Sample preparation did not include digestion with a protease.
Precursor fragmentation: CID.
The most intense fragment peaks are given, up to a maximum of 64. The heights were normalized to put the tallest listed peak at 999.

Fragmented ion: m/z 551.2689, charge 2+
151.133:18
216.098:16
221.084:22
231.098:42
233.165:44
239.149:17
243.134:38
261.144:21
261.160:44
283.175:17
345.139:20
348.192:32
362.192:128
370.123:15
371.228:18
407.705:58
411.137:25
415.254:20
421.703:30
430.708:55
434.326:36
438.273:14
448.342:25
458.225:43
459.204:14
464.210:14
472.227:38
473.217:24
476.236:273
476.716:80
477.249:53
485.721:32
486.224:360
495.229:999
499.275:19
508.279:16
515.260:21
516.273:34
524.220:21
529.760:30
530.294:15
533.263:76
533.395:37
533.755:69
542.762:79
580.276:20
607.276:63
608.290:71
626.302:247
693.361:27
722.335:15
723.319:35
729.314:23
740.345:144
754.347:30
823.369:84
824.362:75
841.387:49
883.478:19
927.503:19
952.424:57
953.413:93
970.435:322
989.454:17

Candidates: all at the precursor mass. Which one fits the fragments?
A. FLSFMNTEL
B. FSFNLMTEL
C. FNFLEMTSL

A fits best. The counts of b and y ions that match are 11 for A, 5 for B and 2 for C.

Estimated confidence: 99%
Annotation: 216.098 [internal NT], 231.098 [internal TE], 233.165 [a2+], 243.134 [y2-H2O+], 261.144 [y2+], 261.160 [b2+], 345.139 [internal NTE], 348.192 [b3+], 362.192 [y3+], 458.225 [y4-H2O+], 476.236 [y4+], 477.249 [b4-H2O+], 607.276 [y5+], 608.290 [b5-H2O+], 626.302 [b5+], 722.335 [b6-H2O+], 723.319 [b6-NH3+], 740.345 [b6+], 754.347 [y6+], 824.362 [b7-NH3+], 841.387 [b7+], 952.424 [b8-H2O+], 953.413 [b8-NH3+], 970.435 [b8+]